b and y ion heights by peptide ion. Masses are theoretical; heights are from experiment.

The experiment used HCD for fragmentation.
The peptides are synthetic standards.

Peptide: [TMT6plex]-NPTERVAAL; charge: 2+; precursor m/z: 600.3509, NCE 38
• 132.102 / 100 y1
• 203.139 / 160 y2
• 274.176 / 30 y3
• 344.213 / 1000 b1
• 414.232 / 470 b5(2+)
• 428.748 / 20 y8(2+)
• 441.266 / 130 b2
• 463.766 / 80 b6(2+)
• 499.285 / 230 b7(2+)
• 529.346 / 220 y5
• 534.804 / 240 b8(2+)
• 542.314 / 240 b3
• 658.388 / 40 y6
• 671.356 / 210 b4
• 759.436 / 50 y7
• 856.489 / 870 y8
• 926.526 / 20 b6
• 997.563 / 20 b7

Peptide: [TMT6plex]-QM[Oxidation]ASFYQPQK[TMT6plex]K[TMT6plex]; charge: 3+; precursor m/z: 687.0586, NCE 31
• 120.081 / 60 imm(F)
• 358.229 / 240 b1
• 367.270 / 40 y2(2+)
• 376.276 / 210 y1
• 479.826 / 1000 y4(2+)
• 505.264 / 50 b2
• 543.855 / 160 y5(2+)
• 576.301 / 60 b3
• 625.387 / 130 y6(2+)
• 663.333 / 130 b4
• 698.921 / 120 y7(2+)
• 733.534 / 100 y2
• 742.437 / 140 y8(2+)
• 777.956 / 200 y9(2+)
• 810.402 / 270 b5
• 842.450 / 110 b10(2+)
• 851.474 / 200 y10(2+)
• 861.592 / 60 y3
• 958.645 / 760 y4
• 973.465 / 190 b6
• 1086.703 / 50 y5
• 1101.524 / 210 b7
• 1249.767 / 40 y6
• 1683.893 / 20 b10

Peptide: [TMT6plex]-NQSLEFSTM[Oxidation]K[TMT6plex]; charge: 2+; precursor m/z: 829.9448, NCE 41
• 344.213 / 880 b1
• 376.276 / 570 y1
• 472.272 / 680 b2
• 523.311 / 20 y2
• 559.304 / 890 b3
• 672.388 / 480 b4
• 801.430 / 1000 b5
• 948.499 / 310 b6
• 1035.531 / 140 b7
• 1136.578 / 40 b8